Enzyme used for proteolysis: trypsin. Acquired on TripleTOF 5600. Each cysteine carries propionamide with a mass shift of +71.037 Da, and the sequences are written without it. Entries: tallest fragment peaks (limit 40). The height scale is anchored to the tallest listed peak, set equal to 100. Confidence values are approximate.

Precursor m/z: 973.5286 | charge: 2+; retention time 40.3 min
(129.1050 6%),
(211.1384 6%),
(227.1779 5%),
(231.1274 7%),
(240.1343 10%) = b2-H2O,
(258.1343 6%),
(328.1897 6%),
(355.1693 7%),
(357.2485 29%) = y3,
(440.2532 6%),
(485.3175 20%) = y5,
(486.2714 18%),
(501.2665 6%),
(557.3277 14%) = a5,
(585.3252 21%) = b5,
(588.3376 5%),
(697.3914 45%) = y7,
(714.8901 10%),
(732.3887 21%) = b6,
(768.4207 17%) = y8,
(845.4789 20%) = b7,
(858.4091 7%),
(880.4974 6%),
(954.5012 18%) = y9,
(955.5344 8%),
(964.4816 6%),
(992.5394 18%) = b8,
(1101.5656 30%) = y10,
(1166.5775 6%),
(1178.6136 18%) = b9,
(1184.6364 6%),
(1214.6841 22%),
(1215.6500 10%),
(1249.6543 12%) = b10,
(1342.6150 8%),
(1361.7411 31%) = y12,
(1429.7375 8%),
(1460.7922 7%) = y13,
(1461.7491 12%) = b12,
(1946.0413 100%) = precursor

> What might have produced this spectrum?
{"KEDLVFIFWAPDGAPLK": "99%"}